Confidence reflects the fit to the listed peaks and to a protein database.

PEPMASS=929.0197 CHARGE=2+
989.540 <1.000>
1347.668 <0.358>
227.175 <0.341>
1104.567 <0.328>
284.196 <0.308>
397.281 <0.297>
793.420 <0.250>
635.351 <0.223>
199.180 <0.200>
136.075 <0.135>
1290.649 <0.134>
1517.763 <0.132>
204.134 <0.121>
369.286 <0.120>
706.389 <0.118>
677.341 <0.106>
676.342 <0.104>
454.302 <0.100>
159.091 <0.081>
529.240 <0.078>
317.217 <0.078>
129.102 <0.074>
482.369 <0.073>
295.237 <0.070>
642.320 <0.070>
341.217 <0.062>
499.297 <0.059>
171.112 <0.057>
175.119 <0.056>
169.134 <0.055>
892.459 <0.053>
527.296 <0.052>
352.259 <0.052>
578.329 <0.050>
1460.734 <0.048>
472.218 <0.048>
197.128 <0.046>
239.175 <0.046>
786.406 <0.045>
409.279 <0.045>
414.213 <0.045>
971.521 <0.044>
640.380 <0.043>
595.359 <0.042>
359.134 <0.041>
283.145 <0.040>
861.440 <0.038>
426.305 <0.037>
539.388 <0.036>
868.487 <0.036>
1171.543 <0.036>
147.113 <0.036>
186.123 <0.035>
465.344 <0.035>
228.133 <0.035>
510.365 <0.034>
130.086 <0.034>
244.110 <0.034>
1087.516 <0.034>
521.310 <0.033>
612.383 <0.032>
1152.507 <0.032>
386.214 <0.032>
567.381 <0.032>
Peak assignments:
y_1	147.113
y_2	204.134
y_3	317.217
y_5	521.310
y_6	578.329
y_7	635.351
y_8	706.389
y_9	793.420
y_11	989.540
y_12	1104.567
y_13	1290.649
y_14	1347.668
y_16	1517.763
b_2	227.175
b_4	397.281
b_5	510.365
b_6	567.381
b_8	868.487
y_1-18	129.102
y_1-17	130.086
y_2-18	186.123
a_2	199.180
a_4	369.286
a_5	482.369
a_6	539.388
internal PV-28	169.134
internal IG	171.112
internal PV	197.128
internal GLG	228.133
internal GW	244.110
internal LIG	284.196
internal IGLG	341.217
internal GWD	359.134
internal GLGW	414.213
internal LGWD	472.218
Imm-W	159.091
Leading candidate: LLIGLGWDPVSAGGGFLGK [near certain, 99%]
Modifications: none
Mass error: +2.8 ppm
Cleavages seen: 15 of 18
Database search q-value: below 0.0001
From protein: Stress adaptation protein (BATR1942_20075, A0ABM5M413)
Protein positions: 23-41
Organism: Bacillus atrophaeus
Measured neutral mass: 1856.025 Da

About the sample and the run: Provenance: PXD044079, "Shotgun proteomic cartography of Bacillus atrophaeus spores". The sample is from Bacillus atrophaeus ATCC 9372. Conditions of this sample: strain: ATCC 9372; material: spores; extract: SDS-PAGE single band, trypsin digest. Digestion was done with trypsin. Instrument | Q Exactive HF.